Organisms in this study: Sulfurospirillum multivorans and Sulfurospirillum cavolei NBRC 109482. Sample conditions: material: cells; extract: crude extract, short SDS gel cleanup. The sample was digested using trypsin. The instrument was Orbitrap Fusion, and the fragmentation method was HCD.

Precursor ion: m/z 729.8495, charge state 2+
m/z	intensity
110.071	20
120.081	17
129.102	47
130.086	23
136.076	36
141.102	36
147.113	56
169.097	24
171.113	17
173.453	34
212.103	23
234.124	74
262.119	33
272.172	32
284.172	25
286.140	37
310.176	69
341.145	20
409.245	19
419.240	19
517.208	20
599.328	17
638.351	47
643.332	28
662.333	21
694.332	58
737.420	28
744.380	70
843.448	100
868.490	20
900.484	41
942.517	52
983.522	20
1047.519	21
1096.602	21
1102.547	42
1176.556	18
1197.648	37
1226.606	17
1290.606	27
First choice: APNEM(ox)YVTQVYK
Posterior probability: 0.99
Formula: C65H99N15O21S; Calculated mass: 1457.6861 Da; Matched intensity: 46%; Backbone bonds with an ion: 10 of 11; Protein: Periplasmic component of nickel/cobalt ECF transporter, NikK (SMUL_1631, A0AA86AMC1); Position in protein: 185-196; Species: Sulfurospirillum multivorans; Order not shown by the fragments: T8-Q9
Fragment annotation:
ion	m/z
y2	310.176
y11++	694.332
y1	147.113
y5	638.351
y1-H2O	129.102
y7	900.484
Imm-Y	136.076
a2	141.102
y6	737.420
y10	1290.606
b2	169.097
y1-NH3	130.086
y11-CH4SO++	662.333
y8	1047.519
PNE internal	341.145
y8-CH4SO	983.522
y3	409.245
y9	1176.556
y10-CH4SO	1226.606